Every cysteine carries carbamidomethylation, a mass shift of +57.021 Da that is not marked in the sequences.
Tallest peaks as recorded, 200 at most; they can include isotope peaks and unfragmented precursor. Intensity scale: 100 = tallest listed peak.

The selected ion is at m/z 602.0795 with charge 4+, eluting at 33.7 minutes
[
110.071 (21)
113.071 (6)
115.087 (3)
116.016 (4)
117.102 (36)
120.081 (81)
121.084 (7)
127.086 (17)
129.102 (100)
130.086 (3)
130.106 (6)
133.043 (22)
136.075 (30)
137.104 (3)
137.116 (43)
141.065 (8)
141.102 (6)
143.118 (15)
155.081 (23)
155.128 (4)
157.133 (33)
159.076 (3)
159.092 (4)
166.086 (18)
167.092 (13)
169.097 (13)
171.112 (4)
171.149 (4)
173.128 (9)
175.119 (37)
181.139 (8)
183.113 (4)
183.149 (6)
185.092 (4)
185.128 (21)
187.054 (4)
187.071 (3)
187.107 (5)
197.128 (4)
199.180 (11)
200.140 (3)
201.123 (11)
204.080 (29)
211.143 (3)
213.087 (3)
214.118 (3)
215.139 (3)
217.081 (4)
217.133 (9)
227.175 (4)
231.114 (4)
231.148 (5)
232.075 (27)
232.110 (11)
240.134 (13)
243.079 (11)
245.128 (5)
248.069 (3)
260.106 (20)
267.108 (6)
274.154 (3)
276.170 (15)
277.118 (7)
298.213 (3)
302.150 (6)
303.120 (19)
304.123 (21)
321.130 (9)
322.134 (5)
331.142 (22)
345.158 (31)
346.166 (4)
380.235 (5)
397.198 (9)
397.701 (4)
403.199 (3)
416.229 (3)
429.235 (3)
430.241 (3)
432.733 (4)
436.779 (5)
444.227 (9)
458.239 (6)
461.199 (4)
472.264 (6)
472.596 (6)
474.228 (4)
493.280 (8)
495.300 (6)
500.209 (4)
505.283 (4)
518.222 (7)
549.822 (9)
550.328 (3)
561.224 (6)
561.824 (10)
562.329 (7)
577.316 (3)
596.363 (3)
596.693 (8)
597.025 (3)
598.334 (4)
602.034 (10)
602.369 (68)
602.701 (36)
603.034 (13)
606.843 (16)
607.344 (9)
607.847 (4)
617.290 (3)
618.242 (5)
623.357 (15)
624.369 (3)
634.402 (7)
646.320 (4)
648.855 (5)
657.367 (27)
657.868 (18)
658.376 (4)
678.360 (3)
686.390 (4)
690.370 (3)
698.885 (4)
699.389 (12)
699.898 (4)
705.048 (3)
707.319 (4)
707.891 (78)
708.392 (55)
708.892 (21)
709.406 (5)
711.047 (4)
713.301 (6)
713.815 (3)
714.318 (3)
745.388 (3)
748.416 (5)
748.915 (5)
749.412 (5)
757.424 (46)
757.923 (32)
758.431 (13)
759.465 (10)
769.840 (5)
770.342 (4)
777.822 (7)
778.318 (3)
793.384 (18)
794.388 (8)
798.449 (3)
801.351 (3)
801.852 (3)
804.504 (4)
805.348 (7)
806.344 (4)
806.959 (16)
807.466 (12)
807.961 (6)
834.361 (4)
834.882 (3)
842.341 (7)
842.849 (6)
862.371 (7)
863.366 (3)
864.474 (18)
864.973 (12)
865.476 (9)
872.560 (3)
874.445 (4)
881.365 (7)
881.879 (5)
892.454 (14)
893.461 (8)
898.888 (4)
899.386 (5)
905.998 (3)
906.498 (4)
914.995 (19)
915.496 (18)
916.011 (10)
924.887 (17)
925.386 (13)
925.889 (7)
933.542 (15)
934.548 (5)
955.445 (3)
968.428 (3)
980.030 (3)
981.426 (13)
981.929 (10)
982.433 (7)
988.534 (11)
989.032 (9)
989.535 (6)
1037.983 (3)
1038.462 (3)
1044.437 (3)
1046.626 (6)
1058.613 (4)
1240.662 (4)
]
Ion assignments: y_1 +R 175.119, y_4 +PSD 474.228, y_7++ +LRN 429.235, y_8++ +K 493.280, y_9++ +L 549.822, y_10++ +N 606.843, y_11++ +T 657.367, y_12++ +T 707.891, y_12+++ 472.264, y_13++ +V 757.424, y_13+++ 505.283, y_14++ +V 806.959, y_15++ +D 864.474, y_16++ +T 914.995, y_17++ +F 988.534, b_2 +FK 276.170, b_4 +GP 430.241, b_5 +F 577.316, b_6 +T 678.360, b_7 +D 793.384, b_7++ 397.198, b_8 +V 892.454, y_10-NH3++ 598.334, y_11-NH3++ 648.855, y_12-H2O++ 698.885, y_13-H2O++ 748.416, y_14-NH3++ 798.449, y_16-H2O++ 905.998, b_8-H2O 874.445, internal-GPF 302.150, internal-GPFT 403.199, internal-PFTD 461.199, Imm-F 120.081, Imm-F isotope 121.084, b_7++ isotope 397.701, y_12+++ isotope 472.596, y_9++ isotope 550.328, y_10++ isotope 607.344, y_10++ 2nd isotope 607.847, y_11++ isotope 657.868, y_12++ isotope 708.392, y_12++ 2nd isotope 708.892, y_13-H2O++ isotope 748.915, y_13-H2O++ 2nd isotope 749.412, y_13++ isotope 757.923, y_13++ 2nd isotope 758.431, b_7 isotope 794.388, y_14++ isotope 807.466, y_14++ 2nd isotope 807.961, y_15++ isotope 864.973, y_15++ 2nd isotope 865.476, b_8 isotope 893.461, y_16-H2O++ isotope 906.498, y_16++ isotope 915.496, y_17++ isotope 989.032, y_17++ 2nd isotope 989.535
Sequences that fit: {"FKGPFTDVVTTNLKLRNPSDR": "near certain, 99%"}
Mods: none | Molecular formula: C107H173N31O32 | Precursor mass error: +1.1 ppm | Explained intensity: 36% | Measured neutral mass: 2404.289 Da

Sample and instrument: Biological source: Homo sapiens. Recorded for this sample: material: primary proximal tubular epithelial cells; method: SILAC spike-in (heavy reference), Q Exactive. Fragmentation technique: HCD.